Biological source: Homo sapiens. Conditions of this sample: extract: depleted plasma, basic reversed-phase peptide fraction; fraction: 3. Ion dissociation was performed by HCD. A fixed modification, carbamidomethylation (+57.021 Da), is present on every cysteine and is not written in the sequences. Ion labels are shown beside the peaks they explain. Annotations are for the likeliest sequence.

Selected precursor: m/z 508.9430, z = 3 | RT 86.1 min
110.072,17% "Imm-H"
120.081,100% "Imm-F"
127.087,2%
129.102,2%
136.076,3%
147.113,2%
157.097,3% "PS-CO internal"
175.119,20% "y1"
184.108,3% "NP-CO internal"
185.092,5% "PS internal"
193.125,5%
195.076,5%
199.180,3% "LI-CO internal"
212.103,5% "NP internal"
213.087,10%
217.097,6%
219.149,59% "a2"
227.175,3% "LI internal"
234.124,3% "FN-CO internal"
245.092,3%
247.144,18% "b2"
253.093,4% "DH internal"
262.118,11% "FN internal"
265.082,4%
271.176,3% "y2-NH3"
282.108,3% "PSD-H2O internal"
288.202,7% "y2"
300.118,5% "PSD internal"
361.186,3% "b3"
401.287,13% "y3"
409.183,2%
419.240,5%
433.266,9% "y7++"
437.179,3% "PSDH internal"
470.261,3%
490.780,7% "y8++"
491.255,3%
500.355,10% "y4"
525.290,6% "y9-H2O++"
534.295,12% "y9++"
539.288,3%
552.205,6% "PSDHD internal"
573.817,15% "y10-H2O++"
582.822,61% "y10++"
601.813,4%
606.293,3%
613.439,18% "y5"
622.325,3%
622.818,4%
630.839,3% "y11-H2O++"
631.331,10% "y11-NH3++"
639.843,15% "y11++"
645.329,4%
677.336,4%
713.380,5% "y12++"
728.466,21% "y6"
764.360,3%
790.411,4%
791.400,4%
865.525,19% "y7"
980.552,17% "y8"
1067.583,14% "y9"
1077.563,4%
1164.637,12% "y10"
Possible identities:
- VFNPSDHDLVLIR	99%
Mods: none
Chemical formula: C69H109N19O20
Theoretical neutral mass: 1523.8096 Da
Protein's organism: Homo sapiens
Precursor neutral mass: 1523.807 Da